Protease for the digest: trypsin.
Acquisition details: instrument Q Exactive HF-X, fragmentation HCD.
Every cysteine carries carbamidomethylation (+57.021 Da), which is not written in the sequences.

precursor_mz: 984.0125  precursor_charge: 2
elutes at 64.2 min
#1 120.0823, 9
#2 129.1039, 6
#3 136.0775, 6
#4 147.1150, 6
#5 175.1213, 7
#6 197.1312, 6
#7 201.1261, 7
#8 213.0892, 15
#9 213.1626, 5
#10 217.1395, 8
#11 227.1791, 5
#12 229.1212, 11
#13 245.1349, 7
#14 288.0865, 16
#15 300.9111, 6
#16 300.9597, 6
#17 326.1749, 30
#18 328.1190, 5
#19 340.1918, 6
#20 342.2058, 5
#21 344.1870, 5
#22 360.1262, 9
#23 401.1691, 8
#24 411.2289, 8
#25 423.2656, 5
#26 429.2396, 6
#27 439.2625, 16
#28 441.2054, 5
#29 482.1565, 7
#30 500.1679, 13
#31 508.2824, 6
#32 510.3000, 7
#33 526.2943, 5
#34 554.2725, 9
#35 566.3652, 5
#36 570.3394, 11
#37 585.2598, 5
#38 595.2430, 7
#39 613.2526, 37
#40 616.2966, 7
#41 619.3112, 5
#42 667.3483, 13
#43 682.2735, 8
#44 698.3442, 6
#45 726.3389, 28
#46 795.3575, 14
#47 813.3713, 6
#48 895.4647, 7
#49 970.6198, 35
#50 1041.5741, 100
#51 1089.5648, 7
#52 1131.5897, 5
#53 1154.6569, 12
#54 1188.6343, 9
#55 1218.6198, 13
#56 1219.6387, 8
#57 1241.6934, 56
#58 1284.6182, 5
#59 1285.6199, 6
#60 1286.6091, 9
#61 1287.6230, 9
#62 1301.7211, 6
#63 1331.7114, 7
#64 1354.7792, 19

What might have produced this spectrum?
DGDPDLISIPTSSVFYLK
Chance of being right: 0.90

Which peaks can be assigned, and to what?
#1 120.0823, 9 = immonium F
#2 129.1039, 6 = y1-18
#3 136.0775, 6 = immonium Y
#4 147.1150, 6 = y1
#5 175.1213, 7 = ?
#6 197.1312, 6 = ?
#7 201.1261, 7 = int(IS)
#8 213.0892, 15 = int(DP)
#9 213.1626, 5 = ?
#10 217.1395, 8 = ?
#11 227.1791, 5 = int(LI)
#12 229.1212, 11 = int(DL)
#13 245.1349, 7 = ?
#14 288.0865, 16 = b3
#15 300.9111, 6 = ?
#16 300.9597, 6 = ?
#17 326.1749, 30 = int(PDL)
#18 328.1190, 5 = int(DPD)
#19 340.1918, 6 = ?
#20 342.2058, 5 = int(DLI)
#21 344.1870, 5 = ?
#22 360.1262, 9 = ?
#23 401.1691, 8 = ?
#24 411.2289, 8 = ?
#25 423.2656, 5 = y3
#26 429.2396, 6 = int(DLIS)
#27 439.2625, 16 = int(PDLI)
#28 441.2054, 5 = int(DPDL)
#29 482.1565, 7 = b5-18
#30 500.1679, 13 = b5
#31 508.2824, 6 = ?
#32 510.3000, 7 = ?
#33 526.2943, 5 = int(PDLIS)
#34 554.2725, 9 = ?
#35 566.3652, 5 = ?
#36 570.3394, 11 = y4
#37 585.2598, 5 = a6
#38 595.2430, 7 = b6-18
#39 613.2526, 37 = b6
#40 616.2966, 7 = ?
#41 619.3112, 5 = ?
#42 667.3483, 13 = ?
#43 682.2735, 8 = ?
#44 698.3442, 6 = a7
#45 726.3389, 28 = b7
#46 795.3575, 14 = b8-18
#47 813.3713, 6 = b8
#48 895.4647, 7 = ?
#49 970.6198, 35 = ?
#50 1041.5741, 100 = y9
#51 1089.5648, 7 = ?
#52 1131.5897, 5 = ?
#53 1154.6569, 12 = y10
#54 1188.6343, 9 = ?
#55 1218.6198, 13 = ?
#56 1219.6387, 8 = ?
#57 1241.6934, 56 = y11
#58 1284.6182, 5 = ?
#59 1285.6199, 6 = ?
#60 1286.6091, 9 = ?
#61 1287.6230, 9 = ?
#62 1301.7211, 6 = ?
#63 1331.7114, 7 = ?
#64 1354.7792, 19 = y12

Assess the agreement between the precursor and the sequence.
m/z (calc) = 984.0040; error = +8.6 ppm.